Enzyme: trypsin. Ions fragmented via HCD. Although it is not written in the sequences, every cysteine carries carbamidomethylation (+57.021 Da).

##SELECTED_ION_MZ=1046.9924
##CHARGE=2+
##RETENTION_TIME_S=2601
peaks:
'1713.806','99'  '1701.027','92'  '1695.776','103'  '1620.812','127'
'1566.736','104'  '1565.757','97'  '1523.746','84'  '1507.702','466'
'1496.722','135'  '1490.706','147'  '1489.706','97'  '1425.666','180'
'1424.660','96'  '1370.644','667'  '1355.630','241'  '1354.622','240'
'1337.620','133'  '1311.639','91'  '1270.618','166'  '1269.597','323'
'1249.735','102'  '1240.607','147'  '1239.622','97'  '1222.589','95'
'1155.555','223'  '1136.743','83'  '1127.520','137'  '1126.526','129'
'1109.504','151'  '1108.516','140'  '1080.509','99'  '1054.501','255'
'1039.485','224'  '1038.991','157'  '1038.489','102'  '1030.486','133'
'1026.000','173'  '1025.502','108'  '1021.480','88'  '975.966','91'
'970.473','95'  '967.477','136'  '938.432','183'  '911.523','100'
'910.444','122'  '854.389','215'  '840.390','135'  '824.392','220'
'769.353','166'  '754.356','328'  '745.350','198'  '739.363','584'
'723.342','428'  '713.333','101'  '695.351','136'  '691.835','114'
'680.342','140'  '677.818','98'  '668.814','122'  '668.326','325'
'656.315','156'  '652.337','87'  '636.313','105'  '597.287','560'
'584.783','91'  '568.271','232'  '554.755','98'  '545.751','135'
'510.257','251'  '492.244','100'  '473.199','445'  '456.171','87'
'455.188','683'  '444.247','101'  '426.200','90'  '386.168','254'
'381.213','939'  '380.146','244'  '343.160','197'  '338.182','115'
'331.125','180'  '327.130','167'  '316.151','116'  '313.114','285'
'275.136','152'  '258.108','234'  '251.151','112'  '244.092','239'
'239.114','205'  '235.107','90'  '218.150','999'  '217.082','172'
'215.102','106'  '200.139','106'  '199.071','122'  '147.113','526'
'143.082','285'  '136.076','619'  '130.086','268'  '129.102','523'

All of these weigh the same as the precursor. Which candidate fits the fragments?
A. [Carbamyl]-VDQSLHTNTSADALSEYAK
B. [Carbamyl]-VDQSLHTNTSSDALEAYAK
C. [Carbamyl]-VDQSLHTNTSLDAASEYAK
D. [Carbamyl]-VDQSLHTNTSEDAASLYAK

[Carbamyl]-VDQSLHTNTSLDAASEYAK, listed as C. b and y ions matched: 24 for A, 21 for B, 29 for C and 21 for D.

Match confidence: 99%
Fragment annotation:
y1 +K: 147.113
y2 +A: 218.150
y3 +Y: 381.213
y4 +E: 510.257
y5 +S: 597.287
y6 +A: 668.326
y7 +A: 739.363
y8 +D: 854.389
y9 +L: 967.477
y10 +S: 1054.501
y11 +T: 1155.555
y12 +N: 1269.597
y13 +T: 1370.644
y14 +H: 1507.702
y14²⁺: 754.356
y18²⁺: 975.966
b1 +[Carbamyl]-V: 143.082
b2 +D: 258.108
b3 +Q: 386.168
b4 +S: 473.199
b6 +LH: 723.342
b7 +T: 824.392
b8 +N: 938.432
b9 +T: 1039.485
b10 +S: 1126.526
b12 +LD: 1354.622
b12²⁺: 677.818
b13 +A: 1425.666
b13²⁺: 713.333
y1-H2O: 129.102
y1-NH3: 130.086
y2-H2O: 200.139
y4-H2O: 492.244
y14-H2O: 1489.706
y14-H2O²⁺: 745.350
b4-H2O: 455.188
b4-NH3: 456.171
b5-H2O: 568.271
b9-H2O: 1021.480
b10-H2O: 1108.516
b10-H2O²⁺: 554.755
b12-H2O²⁺: 668.814
a6: 695.351
a8: 910.444
precursor-NH3²⁺: 1038.489
int SE-H2O: 199.071
int SE: 217.082
int YA: 235.107
int HT: 239.114
int DQ: 244.092
int LH: 251.151
int DQS-H2O: 313.114
int SLD: 316.151
int DQS: 331.125
int SLH: 338.182
int SEY: 380.146
Imm-Y: 136.076
precursor-NH3²⁺ iso1: 1038.991
b10 iso1: 1127.520
b12 iso1: 1355.630
y14-H2O iso1: 1490.706